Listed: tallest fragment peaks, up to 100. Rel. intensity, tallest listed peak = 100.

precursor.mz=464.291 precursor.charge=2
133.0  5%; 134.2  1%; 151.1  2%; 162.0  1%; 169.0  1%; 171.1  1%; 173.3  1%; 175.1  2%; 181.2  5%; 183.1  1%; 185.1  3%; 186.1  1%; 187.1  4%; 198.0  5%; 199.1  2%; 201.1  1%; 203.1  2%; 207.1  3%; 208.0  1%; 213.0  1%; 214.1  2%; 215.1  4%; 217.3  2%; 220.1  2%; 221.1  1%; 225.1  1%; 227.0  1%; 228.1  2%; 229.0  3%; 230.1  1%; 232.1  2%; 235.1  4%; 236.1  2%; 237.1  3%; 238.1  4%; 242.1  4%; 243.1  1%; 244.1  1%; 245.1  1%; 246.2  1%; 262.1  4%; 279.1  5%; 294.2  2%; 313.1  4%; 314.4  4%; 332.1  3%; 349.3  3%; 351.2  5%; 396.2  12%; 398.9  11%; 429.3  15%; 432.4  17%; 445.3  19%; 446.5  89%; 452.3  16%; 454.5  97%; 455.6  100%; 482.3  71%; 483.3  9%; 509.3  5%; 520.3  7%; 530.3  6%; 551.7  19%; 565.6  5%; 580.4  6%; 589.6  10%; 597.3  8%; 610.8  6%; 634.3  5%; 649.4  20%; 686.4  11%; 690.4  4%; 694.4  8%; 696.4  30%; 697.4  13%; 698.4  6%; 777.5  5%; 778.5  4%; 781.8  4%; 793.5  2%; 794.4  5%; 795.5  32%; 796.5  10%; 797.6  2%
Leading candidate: K(+4.03)VVDPFSK(+4.03)
ID confidence: firm
Modifications: a SILAC label on K1 and a SILAC label on K8; Elemental formula: C43H62[2H]8N10O12; Calculated mass: 926.5677 Da; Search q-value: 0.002; From protein: Small ribosomal subunit protein eS1 (RPS3A, P61247); Protein positions: 20-27; Organism: Homo sapiens; Neutral mass: 926.567 Da; Residues the ladder does not order: P5-F6
Ions assigned:
| m/z | ion |
|---|---|
| 151.1 | y1 |
| 232.1 | b2 |
| 238.1 | y2 |
| 314.4 | b3-NH3 |
| 429.3 | b4-NH3 |
| 446.5 | b4 |
| 455.6 | prec-H2O^2+ |
| 482.3 | y4 |
| 483.3 | y4 isotope |
| 597.3 | y5 |
| 690.4 | b6 |
| 696.4 | y6 |
| 697.4 | y6 isotope |
| 795.5 | y7 |
| 796.5 | y7 isotope |

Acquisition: This one is from Homo sapiens. SILAC (light/medium/heavy) GFP-Trap IP, SDS-PAGE, ten gel slices, in-gel trypsin digestion, nanoLC on LTQ Orbitrap Elite, CID in ion trap. Experimental condition: strain: Flp-In T-REx 293; material: cells; time: 3 h induction. Cleavage enzyme: trypsin. Instrument: LTQ Orbitrap Elite. Fragments were measured at unit resolution, so match them within 0.5 m/z.